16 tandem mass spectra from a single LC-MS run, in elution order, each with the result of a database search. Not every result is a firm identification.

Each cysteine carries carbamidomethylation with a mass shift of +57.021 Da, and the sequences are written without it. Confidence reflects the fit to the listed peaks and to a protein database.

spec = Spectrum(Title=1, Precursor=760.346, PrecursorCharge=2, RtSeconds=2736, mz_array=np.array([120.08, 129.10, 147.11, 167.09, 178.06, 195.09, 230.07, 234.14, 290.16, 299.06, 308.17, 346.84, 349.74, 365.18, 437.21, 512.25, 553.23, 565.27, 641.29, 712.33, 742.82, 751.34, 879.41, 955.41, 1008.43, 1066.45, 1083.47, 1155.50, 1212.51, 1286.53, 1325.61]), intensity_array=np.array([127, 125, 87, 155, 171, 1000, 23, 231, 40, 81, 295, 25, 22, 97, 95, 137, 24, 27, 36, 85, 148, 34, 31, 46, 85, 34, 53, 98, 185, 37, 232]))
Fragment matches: 120.08 (immonium F) | 129.10 (y1-H2O) | 147.11 (y1) | 167.09 (a2) | 195.09 (b2) | 234.14 (y2) | 290.16 (b3-H2O) | 308.17 (b3) | 365.18 (y3) | 437.21 (b4) | 512.25 (y4) | 565.27 (b5) | 641.29 (y5) | 712.33 (y6) | 751.34 (p-H2O^2) | 879.41 (b8) | 955.41 (y8) | 1008.43 (b9) | 1066.45 (y9-NH3) | 1083.47 (y9) | 1155.50 (b10) | 1212.51 (y10) | 1286.53 (b11) | 1325.61 (y11)
Best hit: GHLEQNEAEFMSK - 99%
Mods: none
Molecular formula: C64H98N18O23S
Protein match: Phosphoethanolamine N-methyltransferase 2 (pmt-2, Q22993)
Residues: 387-399
Order not fixed by the main ion series: G1-H2, N6-E7

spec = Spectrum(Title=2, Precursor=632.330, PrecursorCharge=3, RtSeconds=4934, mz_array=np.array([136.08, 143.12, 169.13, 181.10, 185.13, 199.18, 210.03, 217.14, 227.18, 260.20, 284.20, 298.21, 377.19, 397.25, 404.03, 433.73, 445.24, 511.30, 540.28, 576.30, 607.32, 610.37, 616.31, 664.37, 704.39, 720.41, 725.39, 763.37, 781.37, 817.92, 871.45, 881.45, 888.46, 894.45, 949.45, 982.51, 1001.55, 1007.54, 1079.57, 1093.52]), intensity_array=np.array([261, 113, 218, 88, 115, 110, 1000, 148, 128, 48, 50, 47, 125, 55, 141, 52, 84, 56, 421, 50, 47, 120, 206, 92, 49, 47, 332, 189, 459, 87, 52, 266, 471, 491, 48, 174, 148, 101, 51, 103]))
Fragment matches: 136.08 (immonium Y) | 199.18 (II-CO internal) | 217.14 (a2) | 227.18 (II internal) | 260.20 (y2) | 397.25 (y3) | 511.30 (y4) | 610.37 (y5) | 704.39 (y12^2) | 725.39 (y6) | 781.37 (b7) | 888.46 (y7) | 894.45 (b8) | 1001.55 (y8) | 1007.54 (b9)
Best hit: LMQDHGVIIYDVNHLK - 99%
Mods: none
Molecular formula: C85H135N23O24S
Protein match: START domain-containing protein (C29F5.1, Q18310)
Residues: 71-86
Order not fixed by the main ion series: L1-D4, H5-V7, L15-K16

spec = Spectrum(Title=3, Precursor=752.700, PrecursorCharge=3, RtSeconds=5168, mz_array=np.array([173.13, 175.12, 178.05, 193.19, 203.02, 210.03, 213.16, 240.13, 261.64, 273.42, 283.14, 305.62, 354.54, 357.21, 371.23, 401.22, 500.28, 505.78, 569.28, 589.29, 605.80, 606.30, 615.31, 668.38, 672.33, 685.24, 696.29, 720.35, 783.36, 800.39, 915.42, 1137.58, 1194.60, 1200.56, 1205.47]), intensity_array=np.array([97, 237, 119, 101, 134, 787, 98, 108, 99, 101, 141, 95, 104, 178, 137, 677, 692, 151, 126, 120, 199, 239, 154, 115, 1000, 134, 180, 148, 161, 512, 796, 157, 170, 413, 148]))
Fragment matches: 175.12 (y1) | 357.21 (EKV internal) | 371.23 (IEK internal) | 401.22 (y3) | 500.28 (y4) | 605.80 (b11-H2O^2) | 606.30 (b11-H2O^2 isotope) | 615.31 (y5) | 672.33 (y6) | 720.35 (b13-NH3^2) | 783.36 (y7-NH3) | 800.39 (y7) | 915.42 (y8) | 1200.56 (y11)
Best hit: QSIEKVEEIGDLDQGDVPER - 90%
Mods: none
Molecular formula: C94H154N26O38
Protein match: Eukaryotic translation initiation factor 3 subunit A (egl-45, P34339)
Residues: 108-127
Order not fixed by the main ion series: Q1-I9, G10-L12, P18-E19

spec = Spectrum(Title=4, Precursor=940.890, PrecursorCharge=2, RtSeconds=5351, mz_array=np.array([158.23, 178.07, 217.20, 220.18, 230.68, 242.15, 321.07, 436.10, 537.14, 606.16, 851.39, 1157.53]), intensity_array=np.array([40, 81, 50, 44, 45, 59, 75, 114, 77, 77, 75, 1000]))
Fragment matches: 321.07 (b2) | 436.10 (b3) | 537.14 (b4) | 606.16 (b5-H2O) | 1157.53 (y9)
Best hit: CCDTSVPQAYCDYIK selected as M+1 - 85%
Mods: only the fixed ones
Molecular formula: C78H118N20O28S3
Order not fixed by the main ion series: S5-V6, P7-K15

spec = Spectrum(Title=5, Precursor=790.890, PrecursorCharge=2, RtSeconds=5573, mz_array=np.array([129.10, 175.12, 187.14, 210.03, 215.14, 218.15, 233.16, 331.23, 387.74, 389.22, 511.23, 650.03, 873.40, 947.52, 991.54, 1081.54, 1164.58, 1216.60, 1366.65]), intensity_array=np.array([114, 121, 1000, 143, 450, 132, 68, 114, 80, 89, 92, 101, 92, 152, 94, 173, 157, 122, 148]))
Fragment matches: 129.10 (y1-H2O) | 187.14 (a2) | 215.14 (b2) | 218.15 (y2) | 331.23 (y3) | 947.52 (y8) | 1164.58 (y10)
Best hit: TLSDGCTEICIIAK - 90%
Mods: only the fixed ones
Molecular formula: C65H113N17O24S2
Protein match: Nucleoporin Nup54 alpha-helical domain-containing protein (npp-1, Q9U3B9)
Residues: 376-389
Order not fixed by the main ion series: T1-L2, S3-D4, G5-C6, T7-I11, A13-K14

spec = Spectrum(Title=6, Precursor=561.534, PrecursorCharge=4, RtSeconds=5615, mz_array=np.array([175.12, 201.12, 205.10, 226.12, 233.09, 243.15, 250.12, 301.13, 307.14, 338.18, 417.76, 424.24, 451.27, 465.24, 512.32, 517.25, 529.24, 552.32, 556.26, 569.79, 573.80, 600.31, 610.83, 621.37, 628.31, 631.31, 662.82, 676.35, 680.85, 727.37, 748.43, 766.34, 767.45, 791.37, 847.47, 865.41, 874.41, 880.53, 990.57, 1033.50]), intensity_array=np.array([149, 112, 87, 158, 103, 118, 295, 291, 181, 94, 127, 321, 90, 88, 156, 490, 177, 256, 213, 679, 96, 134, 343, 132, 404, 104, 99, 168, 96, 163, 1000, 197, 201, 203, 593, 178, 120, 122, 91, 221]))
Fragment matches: 175.12 (y1) | 301.13 (b2) | 338.18 (y2) | 451.27 (y3) | 529.24 (b4) | 552.32 (y4) | 600.31 (a5) | 610.83 (y10^2) | 628.31 (b5) | 676.35 (y11^2) | 748.43 (y6) | 791.37 (b6) | 874.41 (b7-H2O) | 990.57 (y8)
Best hit: YHIDVYTMTENKPVTIYR - 99%
Mods: none
Molecular formula: C102H155N25O30S
Protein match: Proteasome subunit beta (pbs-1, Q966I8)
Residues: 87-104
Order not fixed by the main ion series: Y1-H2, I3-D4, T9-E10, N11-K12, P13-V14

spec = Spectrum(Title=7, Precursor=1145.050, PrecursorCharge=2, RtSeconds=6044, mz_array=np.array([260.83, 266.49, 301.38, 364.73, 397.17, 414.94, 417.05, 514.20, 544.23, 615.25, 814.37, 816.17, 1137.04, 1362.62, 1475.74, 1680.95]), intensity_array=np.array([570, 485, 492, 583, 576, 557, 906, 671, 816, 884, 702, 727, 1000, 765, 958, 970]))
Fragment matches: 544.23 (b5) | 615.25 (b6) | 814.37 (b8) | 1475.74 (y13)
Best hit: DAEDLAAQLDQETSGKLNNEK - 60%

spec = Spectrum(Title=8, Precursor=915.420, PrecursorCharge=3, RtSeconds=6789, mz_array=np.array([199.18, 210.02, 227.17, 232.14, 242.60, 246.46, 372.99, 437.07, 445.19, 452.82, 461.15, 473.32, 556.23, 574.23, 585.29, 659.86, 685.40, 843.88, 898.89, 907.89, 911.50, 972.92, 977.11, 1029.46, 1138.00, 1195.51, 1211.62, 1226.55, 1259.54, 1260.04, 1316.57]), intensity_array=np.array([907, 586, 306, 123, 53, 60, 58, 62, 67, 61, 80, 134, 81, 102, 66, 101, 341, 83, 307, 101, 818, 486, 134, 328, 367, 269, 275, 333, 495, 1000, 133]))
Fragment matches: 199.18 (a2) | 227.17 (b2) | 232.14 (y2) | 445.19 (IEDS internal) | 461.15 (EDSE internal) | 473.32 (y4) | 685.40 (y6) | 898.89 (y15-NH3^2) | 911.50 (y8) | 972.92 (y16^2) | 1029.46 (y17^2) | 1211.62 (y10) | 1259.54 (y21^2) | 1260.04 (y21^2 isotope)
Best hit: IIEDSEIMQEDDDNWPEPDKIGR - 90%
Mods: none
Molecular formula: C116H178N30O45S
Protein match: Protein mago nashi homolog (mag-1, P49029)
Residues: 69-91
Order not fixed by the main ion series: E3-E6, M8-D13, N14-W15, P16-E17, P18-D19, K20-I21, G22-R23

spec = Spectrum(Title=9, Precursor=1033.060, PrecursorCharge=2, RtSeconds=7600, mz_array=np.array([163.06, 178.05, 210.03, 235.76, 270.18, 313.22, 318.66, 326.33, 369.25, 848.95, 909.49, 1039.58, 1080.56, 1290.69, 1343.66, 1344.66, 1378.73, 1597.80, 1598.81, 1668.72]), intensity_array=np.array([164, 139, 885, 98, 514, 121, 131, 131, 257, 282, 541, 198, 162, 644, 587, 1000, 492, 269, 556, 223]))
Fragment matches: 270.18 (b3) | 369.25 (b4) | 909.49 (y8) | 1080.56 (y10) | 1290.69 (y12) | 1597.80 (y15) | 1598.81 (b17-NH3)
Best hit: GIVVVGYSPLGNPGSAFFRK - 90%
Mods: none
Molecular formula: C97H149N25O25
Protein match: NADP-dependent oxidoreductase domain-containing protein (CELE_Y39G8B.1, Q9NAI5)
Residues: 202-221
Order not fixed by the main ion series: G1-V3, G6-S8, P9-L10, G11-N12, P13-K20

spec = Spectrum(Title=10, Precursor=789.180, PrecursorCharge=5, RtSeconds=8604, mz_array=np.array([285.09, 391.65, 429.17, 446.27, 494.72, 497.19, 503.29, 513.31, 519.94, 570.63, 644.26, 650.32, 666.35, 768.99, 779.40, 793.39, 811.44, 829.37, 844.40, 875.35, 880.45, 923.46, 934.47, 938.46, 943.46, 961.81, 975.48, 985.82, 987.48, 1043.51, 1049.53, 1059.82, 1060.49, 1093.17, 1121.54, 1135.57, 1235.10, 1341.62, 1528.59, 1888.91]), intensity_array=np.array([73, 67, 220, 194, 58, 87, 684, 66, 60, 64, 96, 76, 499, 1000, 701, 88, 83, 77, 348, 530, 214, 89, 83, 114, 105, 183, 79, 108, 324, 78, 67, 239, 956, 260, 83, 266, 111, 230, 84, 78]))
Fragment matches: 429.17 (b8-H2O^2) | 446.27 (y4) | 494.72 (b9^2) | 497.19 (b4) | 503.29 (y5) | 644.26 (b5) | 666.35 (y6) | 875.35 (b8) | 880.45 (y8) | 961.81 (y27^3) | 1059.82 (b30^3) | 1341.62 (y12)
Best hit: HCQAFSSGLAASSAVINLLNHGDHIVCSDDVYGGTIR - 90%
Mods: only the fixed ones
Molecular formula: C167H261N51O56S2
Protein match: cystathionine gamma-lyase (cth-1, O45391)
Residues: 72-108
Order not fixed by the main ion series: H1-A4, S6-G8, A11-I25, V26-D29, G34-R37

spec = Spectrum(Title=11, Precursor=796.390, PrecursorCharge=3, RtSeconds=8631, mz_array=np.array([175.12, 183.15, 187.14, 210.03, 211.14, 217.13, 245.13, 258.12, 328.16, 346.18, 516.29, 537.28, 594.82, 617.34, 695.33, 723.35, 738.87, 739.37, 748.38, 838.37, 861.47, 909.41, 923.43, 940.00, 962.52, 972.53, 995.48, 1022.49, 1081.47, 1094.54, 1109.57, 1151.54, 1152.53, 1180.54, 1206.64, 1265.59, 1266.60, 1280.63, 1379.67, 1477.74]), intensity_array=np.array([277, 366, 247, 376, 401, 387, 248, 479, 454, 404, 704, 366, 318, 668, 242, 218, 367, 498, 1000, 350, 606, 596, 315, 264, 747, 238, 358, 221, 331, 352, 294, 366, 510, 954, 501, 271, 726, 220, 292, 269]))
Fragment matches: 175.12 (y1) | 537.28 (y5) | 723.35 (y7) | 738.87 (y14-NH3^2) | 739.37 (y14-NH3^2 isotope) | 748.38 (y21^3) | 838.37 (y8) | 909.41 (y9) | 995.48 (b10) | 1022.49 (y10) | 1151.54 (y11) | 1152.53 (y11 isotope)
Best hit: GSDSYSAILTIKELADADAGAYR - 90%
Mods: none
Molecular formula: C103H163N27O38
Protein match: Disorganized muscle protein 1 (dim-1, Q18066)
Residues: 376-398
Order not fixed by the main ion series: G1-S2, D3-T10, I11-K12, A17-D18, A19-Y22

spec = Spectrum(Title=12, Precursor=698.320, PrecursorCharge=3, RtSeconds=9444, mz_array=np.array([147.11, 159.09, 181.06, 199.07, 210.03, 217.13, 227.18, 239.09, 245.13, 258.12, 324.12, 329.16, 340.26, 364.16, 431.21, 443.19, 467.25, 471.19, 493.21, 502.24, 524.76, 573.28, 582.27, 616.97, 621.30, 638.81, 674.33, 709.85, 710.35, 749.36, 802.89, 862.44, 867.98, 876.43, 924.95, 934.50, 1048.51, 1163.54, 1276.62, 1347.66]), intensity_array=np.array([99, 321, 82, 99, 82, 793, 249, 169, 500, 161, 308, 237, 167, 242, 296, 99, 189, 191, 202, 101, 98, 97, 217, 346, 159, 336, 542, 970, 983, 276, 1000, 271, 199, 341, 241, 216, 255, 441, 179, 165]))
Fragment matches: 147.11 (y1) | 159.09 (immonium W) | 217.13 (PF-CO internal) | 245.13 (PF internal) | 258.12 (WA internal) | 324.12 (b3-H2O) | 329.16 (WAA internal) | 364.16 (y3) | 431.21 (PFW internal) | 467.25 (y8^2) | 471.19 (b4-H2O) | 493.21 (y4) | 502.24 (PFWA internal) | 524.76 (y9^2) | 573.28 (PFWAA internal) | 582.27 (y10^2) | 616.97 (y16^3) | 621.30 (y5) | 638.81 (y11^2) | 674.33 (y12^2) | 709.85 (y13^2) | 710.35 (y13^2 isotope) | 749.36 (y6) | 802.89 (y14^2) | 862.44 (y7) | 876.43 (y15^2) | 924.95 (y16^2) | 1048.51 (y9) | 1163.54 (y10) | 1276.62 (y11) | 1347.66 (y12)
Best hit: EDPFWAAIDDALQKEGCK - 90%
Mods: only the fixed ones
Molecular formula: C92H137N23O31S
Protein match: N-acyl-aliphatic-L-amino acid amidohydrolase (C06A6.4, Q5WRS4)
Residues: 329-346
Order not fixed by the main ion series: E1-D2, G16-C17

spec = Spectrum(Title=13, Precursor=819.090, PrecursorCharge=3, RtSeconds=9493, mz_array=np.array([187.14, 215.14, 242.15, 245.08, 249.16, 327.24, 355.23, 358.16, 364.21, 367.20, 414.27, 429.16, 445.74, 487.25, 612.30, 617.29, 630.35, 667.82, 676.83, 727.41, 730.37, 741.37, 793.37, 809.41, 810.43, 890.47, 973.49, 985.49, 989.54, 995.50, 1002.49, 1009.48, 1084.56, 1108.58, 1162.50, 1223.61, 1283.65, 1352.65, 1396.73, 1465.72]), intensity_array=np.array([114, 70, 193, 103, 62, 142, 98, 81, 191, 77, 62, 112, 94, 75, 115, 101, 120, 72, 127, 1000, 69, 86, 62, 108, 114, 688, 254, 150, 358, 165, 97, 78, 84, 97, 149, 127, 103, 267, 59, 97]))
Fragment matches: 242.15 (b3) | 327.24 (a4) | 355.23 (b4) | 367.20 (y3) | 617.29 (y5) | 730.37 (y6) | 1002.49 (y9)
Best hit: ALGIPSSLPAWSICSNAISYGYK - 90%
Mods: only the fixed ones
Molecular formula: C112H171N27O33S
Protein match: Serine carboxypeptidase ctsa-1.2 (ctsa-1.2, P52715)
Residues: 326-348
Order not fixed by the main ion series: A1-G3, P5-C14, S15-A17, S19-Y20, G21-K23
Likely also present: TLTAVHDAWLDELVYPAEVVGR, 3+, precursor 818.76. Ions: 215.14 (b2) | 727.41 (y7) | 809.41 (b8) | 890.47 (y8) | 989.54 (y9) | 995.50 (b9) | 1108.58 (b10) | 1223.61 (b11) | 1352.65 (b12)

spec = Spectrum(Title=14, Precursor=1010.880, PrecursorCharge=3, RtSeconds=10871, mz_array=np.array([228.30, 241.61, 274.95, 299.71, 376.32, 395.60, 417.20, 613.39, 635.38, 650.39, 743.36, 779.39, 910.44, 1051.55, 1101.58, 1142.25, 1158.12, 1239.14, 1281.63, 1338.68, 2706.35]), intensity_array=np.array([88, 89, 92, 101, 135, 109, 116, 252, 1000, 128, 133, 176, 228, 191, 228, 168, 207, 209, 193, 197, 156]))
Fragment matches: 650.39 (b7-H2O) | 779.39 (y7) | 910.44 (y8) | 1281.63 (y12) | 1338.68 (y24^2)
Best hit: VAIAALEILQEEKLVENSAVMGDLLM(+15.99)SK - 60%

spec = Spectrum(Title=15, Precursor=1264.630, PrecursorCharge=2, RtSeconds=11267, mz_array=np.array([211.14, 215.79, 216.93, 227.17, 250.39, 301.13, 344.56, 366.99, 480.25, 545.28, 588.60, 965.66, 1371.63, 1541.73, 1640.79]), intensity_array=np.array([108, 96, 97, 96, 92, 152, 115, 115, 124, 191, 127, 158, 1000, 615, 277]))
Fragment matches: 211.14 (PI internal) | 301.13 (b2) | 545.28 (y4) | 1371.63 (y11) | 1541.73 (y13) | 1640.79 (y14)
Best hit: WNPIYTIVGLPDGSHFWPWSR - 90%
Mods: none
Molecular formula: C123H166N30O29
Protein match: Delta(12) fatty acid desaturase fat-2 (fat-2, G5EGA5)
Residues: 174-194
Order not fixed by the main ion series: W1-N2, P3-I7, G9-L10, P11-W17, P18-R21

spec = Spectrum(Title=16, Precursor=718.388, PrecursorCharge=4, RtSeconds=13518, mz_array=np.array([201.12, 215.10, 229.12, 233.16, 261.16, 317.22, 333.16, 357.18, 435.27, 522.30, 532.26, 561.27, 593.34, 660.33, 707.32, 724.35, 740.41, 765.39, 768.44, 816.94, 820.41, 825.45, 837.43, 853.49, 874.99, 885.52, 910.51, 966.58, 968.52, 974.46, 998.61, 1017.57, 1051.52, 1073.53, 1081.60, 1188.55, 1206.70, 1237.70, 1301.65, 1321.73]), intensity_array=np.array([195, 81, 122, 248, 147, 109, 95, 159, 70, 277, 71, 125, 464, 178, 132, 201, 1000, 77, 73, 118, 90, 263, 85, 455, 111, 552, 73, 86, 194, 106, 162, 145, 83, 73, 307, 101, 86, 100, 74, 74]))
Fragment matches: 233.16 (a2) | 261.16 (b2) | 317.22 (y3) | 333.16 (FAN internal) | 707.32 (b6-NH3) | 724.35 (b6) | 768.44 (y14^2) | 816.94 (y15-NH3^2) | 820.41 (b7-NH3) | 825.45 (y15^2) | 837.43 (b7) | 874.99 (y16^2) | 885.52 (y8) | 910.51 (y17^2) | 998.61 (y9) | 1051.52 (b9) | 1206.70 (y11) | 1321.73 (y12)
Best hit: LFFANMIVDAVNTLDAHLPLNMIGIK - 90%
Mods: none
Molecular formula: C132H212N32O35S2
Protein match: T-complex protein 1 subunit eta (cct-7, Q9TZS5)
Residues: 171-196
Order not fixed by the main ion series: L1-F2, F3-M6, V8-D9, T13-L14, A16-H17, P19-I23, G24-K26

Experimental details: The sample was prepared from Caenorhabditis elegans. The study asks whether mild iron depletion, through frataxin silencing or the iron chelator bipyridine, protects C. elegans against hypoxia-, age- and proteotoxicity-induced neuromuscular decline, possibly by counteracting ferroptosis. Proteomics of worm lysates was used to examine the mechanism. Sample details: material: whole worms; extract: tryptic digest of worm lysate. Proteins were cut into peptides with trypsin. Mass spectrometer: Q Exactive.